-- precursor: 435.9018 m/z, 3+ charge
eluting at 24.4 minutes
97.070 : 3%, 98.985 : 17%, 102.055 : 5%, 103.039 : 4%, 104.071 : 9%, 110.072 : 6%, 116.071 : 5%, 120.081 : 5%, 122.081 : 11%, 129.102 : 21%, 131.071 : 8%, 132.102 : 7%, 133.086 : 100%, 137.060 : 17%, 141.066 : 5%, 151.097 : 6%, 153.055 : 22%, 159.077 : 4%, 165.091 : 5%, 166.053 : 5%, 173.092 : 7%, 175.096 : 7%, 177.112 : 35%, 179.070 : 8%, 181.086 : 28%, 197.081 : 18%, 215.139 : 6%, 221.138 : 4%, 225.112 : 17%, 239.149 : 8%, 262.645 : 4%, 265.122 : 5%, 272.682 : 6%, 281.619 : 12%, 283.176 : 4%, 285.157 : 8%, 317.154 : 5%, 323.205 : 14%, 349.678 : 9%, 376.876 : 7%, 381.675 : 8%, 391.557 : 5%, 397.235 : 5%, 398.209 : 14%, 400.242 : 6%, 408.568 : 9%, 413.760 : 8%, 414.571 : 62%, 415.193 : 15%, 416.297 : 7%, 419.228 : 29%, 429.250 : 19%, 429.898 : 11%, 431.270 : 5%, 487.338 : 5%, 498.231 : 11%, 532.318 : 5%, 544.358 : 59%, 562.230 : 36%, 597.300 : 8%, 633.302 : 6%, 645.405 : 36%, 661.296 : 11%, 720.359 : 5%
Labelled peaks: y1 +L = 132.10, y3 +KR = 416.30, y4 +A = 487.34, y5 +G = 544.36, y5++ = 272.68, y6 +T = 645.41, y6++ = 323.21, b3 +REE = 415.19, b4 +M[Oxidation] = 562.23, b4++ = 281.62, b5 +V = 661.30, b6++ +T = 381.68, b4-CH4SO = 498.23, b5-CH4SO = 597.30, a5 = 633.30, precursor-CH4SO+++ = 414.57, precursor-H2O+++ = 429.90, imm E = 102.06
Peptide matches: {"REEM[Oxidation]VTGAKRL": "99%"}
Mods: oxidation on M4; Monoisotopic mass: 1304.6871 Da; Error: -2.7 ppm; Explained intensity: 37%; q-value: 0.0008; Protein match: E3 ubiquitin-protein ligase synoviolin (SYVN1, Q86TM6); Protein positions: 295-305; Organism: Homo sapiens; Observed mass: 1304.684 Da; Order not fixed by the main ion series: R1-E3, K9-R10

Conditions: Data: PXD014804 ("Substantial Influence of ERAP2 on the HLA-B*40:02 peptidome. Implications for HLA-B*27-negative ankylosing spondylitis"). Taxonomy: Homo sapiens. Digestion protocol: none (no protease). The fragmentation method was HCD, and the measurements were made on Q Exactive.